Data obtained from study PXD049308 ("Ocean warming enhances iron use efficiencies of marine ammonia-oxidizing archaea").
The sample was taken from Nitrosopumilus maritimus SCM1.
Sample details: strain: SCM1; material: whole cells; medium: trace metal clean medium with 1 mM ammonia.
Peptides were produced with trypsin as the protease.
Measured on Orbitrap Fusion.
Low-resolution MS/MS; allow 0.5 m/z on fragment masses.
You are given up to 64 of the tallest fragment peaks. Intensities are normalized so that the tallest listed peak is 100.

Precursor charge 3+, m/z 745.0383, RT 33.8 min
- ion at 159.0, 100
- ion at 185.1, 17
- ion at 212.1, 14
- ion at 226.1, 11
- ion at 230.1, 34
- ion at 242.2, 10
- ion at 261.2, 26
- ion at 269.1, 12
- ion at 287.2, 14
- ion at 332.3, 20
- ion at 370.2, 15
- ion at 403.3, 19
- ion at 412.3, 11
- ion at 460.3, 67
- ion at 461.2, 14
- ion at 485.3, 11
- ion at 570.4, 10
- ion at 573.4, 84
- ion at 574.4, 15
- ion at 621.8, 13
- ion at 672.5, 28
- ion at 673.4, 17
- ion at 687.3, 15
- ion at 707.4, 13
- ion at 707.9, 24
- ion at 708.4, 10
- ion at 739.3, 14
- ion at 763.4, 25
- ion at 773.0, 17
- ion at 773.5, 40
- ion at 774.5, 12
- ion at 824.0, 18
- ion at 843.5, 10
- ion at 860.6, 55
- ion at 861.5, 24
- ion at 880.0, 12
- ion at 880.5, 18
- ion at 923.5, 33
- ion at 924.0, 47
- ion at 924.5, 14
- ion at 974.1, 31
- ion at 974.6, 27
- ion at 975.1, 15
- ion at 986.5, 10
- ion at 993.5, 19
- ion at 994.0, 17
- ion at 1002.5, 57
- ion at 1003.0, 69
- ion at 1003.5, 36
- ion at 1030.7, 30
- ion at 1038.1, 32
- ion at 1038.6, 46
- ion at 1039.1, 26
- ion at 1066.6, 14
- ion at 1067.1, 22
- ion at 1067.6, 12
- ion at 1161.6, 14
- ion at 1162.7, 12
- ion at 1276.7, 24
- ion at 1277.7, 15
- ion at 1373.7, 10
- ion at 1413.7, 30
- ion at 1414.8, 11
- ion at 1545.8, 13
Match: TGAGTSLTMHDMGLSTVIGAANK
Probability: 99%
Share of listed intensity explained: 66%; Cleavages seen: 19 of 22; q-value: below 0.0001; Protein match: Transcription initiation factor IIB (tfb, A9A3F1); Species: Nitrosopumilus maritimus
Peaks accounted for: 159.0 -> b2+, 212.1 -> b3-H2O+, 230.1 -> b3+, 261.2 -> y2+, 269.1 -> b4-H2O+, 287.2 -> b4+, 332.3 -> y3+, 370.2 -> b5-H2O+, 403.3 -> y4+, 460.3 -> y5+, 461.2 -> y5+ isotope, 570.4 -> b7-H2O+, 573.4 -> y6+, 574.4 -> y6+ isotope, 621.8 -> b13-H2O++, 672.5 -> y7+, 687.3 -> b14++, 707.4 -> y14++, 739.3 -> precursor-H2O+++, 773.0 -> y15++, 773.5 -> y8+, 774.5 -> y8+ isotope, 843.5 -> y9-NH3+, 860.6 -> y9+, 861.5 -> y9+ isotope, 880.0 -> y17++, 923.5 -> y18++, 974.1 -> y19++, 993.5 -> y20-H2O++, 1002.5 -> y20++, 1030.7 -> y11+, 1038.1 -> y21++, 1066.6 -> y22++, 1161.6 -> y12+, 1162.7 -> y12+ isotope, 1276.7 -> y13+, 1277.7 -> y13+ isotope, 1373.7 -> b14+, 1413.7 -> y14+, 1414.8 -> y14+ isotope